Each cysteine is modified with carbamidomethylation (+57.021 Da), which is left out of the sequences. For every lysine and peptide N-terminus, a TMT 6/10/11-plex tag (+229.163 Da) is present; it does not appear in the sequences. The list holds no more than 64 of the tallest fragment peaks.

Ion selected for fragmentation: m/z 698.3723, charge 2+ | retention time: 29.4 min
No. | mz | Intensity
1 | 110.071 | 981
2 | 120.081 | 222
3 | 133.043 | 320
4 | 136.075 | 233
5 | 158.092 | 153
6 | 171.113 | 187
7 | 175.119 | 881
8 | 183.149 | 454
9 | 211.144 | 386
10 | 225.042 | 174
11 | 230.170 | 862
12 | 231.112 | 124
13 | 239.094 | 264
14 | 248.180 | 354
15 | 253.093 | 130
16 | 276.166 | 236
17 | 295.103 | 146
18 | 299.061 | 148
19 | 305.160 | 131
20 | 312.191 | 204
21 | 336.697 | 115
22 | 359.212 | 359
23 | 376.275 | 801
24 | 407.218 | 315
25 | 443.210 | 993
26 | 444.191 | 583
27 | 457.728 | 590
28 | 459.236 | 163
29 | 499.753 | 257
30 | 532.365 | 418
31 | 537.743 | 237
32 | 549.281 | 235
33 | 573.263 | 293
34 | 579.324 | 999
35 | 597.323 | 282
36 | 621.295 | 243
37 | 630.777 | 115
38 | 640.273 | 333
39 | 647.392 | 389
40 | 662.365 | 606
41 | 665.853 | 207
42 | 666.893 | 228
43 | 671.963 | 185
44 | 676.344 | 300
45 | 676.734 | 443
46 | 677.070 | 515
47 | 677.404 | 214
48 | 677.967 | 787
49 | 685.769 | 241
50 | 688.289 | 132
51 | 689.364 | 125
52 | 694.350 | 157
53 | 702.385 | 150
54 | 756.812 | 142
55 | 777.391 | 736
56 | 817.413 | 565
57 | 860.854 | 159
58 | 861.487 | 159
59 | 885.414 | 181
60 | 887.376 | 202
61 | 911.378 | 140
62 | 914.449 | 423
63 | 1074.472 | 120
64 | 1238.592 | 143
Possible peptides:
1. EITEN[Deamidated]GVTFR (0.55)
2. anything else (0.45)
Neutral mass: 1394.730 Da
Interpreted peaks: y5 579.32; y1 175.12; tag ion 230.17; b5 817.41; b1 359.21; y6-H2O 676.34; immonium F 120.08; y6 694.35; y1-NH3 158.09; b4 702.39; y2-NH3 305.16; p-H2O++ 689.36

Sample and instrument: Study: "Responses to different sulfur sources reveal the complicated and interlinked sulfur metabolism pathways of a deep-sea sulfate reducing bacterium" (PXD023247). The sample was taken from Oceanidesulfovibrio marinus. The sample: run type: fraction series; strain: CS1; material: cells. Proteins were proteolysed with trypsin. Setup: Q Exactive Plus, HCD.